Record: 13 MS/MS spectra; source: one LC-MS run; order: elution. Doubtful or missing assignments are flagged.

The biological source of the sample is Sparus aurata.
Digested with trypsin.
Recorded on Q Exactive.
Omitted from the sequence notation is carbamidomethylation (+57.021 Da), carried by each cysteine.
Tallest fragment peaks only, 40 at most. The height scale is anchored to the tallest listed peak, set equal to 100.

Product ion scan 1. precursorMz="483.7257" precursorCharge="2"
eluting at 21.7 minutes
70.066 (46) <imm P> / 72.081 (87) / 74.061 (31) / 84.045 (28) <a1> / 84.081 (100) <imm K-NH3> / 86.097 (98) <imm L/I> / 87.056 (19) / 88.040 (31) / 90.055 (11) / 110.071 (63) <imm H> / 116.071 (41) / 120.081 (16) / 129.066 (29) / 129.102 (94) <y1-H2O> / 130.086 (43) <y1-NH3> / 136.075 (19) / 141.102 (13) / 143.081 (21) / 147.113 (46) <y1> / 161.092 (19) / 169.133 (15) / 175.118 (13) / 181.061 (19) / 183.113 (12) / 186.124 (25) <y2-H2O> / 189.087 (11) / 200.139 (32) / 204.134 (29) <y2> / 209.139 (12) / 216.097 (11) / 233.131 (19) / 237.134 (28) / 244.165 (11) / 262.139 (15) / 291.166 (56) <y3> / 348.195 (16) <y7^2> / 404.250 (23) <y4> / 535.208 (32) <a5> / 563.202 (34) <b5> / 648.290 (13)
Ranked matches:
1. [Gln->pyro-Glu]-QCGPHISGK 75%

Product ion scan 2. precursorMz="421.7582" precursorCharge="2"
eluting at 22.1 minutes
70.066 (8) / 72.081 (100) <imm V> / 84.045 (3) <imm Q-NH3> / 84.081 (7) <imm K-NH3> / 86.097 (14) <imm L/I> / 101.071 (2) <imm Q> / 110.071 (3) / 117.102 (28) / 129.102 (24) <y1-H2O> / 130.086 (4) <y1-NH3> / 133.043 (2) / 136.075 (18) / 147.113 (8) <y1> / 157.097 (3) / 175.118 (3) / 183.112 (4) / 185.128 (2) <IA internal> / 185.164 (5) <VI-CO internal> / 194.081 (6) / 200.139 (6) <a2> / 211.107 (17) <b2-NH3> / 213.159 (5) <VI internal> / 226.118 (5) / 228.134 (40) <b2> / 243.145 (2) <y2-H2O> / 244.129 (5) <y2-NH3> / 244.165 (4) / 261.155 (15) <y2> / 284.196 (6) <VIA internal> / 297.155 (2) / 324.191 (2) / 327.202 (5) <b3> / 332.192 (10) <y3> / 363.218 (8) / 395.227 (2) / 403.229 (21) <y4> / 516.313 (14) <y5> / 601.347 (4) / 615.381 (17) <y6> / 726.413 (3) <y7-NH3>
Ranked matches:
1. VQVIAANK 98%
Monoisotopic mass: 841.5022 Da; Mass error: -0.4 ppm; Taxon: Sparus aurata

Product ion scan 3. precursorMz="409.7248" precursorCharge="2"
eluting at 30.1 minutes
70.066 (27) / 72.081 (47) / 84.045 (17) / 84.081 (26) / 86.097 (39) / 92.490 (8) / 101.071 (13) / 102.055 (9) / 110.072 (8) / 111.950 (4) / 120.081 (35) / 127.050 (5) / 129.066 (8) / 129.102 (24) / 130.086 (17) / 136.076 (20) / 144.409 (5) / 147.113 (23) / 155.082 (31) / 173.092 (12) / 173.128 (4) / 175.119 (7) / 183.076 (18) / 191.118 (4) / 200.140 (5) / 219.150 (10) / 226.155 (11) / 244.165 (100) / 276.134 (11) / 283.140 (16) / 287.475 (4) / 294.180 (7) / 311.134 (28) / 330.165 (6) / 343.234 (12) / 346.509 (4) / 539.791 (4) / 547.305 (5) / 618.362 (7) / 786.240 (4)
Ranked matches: unknown

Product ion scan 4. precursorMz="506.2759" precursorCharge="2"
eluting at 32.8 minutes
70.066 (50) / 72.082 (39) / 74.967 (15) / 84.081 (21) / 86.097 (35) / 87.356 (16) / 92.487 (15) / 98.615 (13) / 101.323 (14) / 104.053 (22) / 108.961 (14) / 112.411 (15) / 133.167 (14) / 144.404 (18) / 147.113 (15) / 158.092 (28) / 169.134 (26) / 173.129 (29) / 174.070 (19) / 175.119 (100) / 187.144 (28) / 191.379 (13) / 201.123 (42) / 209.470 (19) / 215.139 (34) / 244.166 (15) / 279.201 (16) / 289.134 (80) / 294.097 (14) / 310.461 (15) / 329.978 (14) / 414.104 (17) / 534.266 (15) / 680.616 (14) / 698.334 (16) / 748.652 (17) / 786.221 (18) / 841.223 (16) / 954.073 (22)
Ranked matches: unidentified

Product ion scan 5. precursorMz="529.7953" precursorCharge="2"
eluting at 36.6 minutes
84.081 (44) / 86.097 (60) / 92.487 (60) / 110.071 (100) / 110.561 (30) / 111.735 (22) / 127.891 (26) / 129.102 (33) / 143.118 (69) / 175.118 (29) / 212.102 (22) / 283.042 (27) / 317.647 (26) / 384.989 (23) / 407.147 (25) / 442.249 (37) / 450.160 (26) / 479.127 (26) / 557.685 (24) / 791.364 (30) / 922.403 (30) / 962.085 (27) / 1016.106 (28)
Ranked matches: no reliable match

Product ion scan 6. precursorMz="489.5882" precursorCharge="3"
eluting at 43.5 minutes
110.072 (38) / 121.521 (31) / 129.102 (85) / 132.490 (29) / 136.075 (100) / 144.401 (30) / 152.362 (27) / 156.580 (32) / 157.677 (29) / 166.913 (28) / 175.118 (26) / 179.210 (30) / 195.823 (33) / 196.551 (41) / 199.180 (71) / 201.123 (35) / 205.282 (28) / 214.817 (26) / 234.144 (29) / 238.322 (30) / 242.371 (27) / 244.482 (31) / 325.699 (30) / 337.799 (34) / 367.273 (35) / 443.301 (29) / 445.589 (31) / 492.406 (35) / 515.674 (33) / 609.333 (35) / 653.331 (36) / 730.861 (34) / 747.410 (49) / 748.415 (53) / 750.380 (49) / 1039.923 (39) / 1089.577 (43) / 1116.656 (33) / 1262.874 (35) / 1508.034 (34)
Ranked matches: no confident match

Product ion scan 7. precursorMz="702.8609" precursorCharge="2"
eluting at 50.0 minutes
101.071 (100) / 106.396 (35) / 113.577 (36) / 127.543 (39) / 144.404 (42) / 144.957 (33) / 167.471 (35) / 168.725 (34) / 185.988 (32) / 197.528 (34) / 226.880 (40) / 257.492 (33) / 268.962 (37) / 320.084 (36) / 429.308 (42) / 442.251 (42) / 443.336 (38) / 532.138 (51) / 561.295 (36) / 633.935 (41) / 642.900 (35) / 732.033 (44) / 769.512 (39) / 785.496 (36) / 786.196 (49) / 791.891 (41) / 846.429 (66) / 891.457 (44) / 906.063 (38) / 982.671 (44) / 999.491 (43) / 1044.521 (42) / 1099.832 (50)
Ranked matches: none found

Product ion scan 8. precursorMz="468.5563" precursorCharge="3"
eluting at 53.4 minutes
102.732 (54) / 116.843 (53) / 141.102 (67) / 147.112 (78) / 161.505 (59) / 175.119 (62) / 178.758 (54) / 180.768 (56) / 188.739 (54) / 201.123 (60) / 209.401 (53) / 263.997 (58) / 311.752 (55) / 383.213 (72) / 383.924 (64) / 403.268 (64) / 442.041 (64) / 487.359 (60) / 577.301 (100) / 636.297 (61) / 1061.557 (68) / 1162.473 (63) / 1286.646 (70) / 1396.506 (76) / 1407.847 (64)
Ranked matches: unidentified

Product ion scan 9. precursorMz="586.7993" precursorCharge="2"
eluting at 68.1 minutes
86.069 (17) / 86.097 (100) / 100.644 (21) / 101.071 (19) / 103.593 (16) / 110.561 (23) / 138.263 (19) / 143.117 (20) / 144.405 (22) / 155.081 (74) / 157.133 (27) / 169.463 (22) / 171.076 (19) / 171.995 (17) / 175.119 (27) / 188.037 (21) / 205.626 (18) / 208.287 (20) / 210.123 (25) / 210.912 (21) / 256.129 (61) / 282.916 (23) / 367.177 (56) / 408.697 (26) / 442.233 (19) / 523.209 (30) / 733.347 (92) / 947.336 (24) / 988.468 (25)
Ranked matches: unidentified

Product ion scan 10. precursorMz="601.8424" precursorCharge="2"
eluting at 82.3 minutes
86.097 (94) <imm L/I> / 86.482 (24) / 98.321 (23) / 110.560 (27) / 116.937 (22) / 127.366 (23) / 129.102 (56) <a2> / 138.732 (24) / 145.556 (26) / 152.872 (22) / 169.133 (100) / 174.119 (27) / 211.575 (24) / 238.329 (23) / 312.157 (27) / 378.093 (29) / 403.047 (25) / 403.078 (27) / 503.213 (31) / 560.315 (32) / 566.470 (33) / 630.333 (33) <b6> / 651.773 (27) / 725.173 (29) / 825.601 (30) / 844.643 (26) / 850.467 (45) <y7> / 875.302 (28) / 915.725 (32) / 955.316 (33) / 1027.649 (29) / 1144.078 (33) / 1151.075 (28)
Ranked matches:
1. GVPVNYELALK 60%

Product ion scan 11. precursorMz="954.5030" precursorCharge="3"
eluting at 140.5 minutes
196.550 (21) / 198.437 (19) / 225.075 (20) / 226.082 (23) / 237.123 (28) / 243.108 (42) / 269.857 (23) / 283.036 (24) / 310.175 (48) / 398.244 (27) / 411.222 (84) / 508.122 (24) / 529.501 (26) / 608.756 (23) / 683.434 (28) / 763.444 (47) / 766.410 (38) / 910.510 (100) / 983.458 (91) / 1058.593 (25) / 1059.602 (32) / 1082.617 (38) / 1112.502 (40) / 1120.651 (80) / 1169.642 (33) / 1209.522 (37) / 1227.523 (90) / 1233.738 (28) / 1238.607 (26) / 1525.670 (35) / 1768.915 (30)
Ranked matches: no reliable match

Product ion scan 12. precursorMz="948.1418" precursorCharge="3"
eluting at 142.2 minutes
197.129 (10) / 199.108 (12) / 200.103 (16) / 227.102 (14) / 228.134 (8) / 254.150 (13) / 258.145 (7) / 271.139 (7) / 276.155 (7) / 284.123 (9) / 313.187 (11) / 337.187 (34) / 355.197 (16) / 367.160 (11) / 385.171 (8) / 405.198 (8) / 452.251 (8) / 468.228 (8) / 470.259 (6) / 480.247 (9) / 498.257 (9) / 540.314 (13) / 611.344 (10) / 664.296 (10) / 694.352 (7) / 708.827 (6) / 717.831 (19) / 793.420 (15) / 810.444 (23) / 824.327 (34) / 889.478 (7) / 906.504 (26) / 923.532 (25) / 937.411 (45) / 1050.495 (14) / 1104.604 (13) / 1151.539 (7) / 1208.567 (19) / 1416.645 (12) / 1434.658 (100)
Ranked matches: unassigned

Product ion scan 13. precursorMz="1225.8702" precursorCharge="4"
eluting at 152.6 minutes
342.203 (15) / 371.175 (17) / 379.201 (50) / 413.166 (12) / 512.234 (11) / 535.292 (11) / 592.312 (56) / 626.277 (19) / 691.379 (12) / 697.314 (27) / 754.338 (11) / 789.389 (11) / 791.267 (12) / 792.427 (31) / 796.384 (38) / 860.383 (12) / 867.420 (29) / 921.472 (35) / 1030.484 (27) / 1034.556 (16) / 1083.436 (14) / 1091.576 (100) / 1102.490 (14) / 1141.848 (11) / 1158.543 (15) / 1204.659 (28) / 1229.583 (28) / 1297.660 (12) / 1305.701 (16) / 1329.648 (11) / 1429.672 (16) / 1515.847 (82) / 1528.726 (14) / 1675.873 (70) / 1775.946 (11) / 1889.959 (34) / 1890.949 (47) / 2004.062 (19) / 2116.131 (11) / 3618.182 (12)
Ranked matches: no reliable match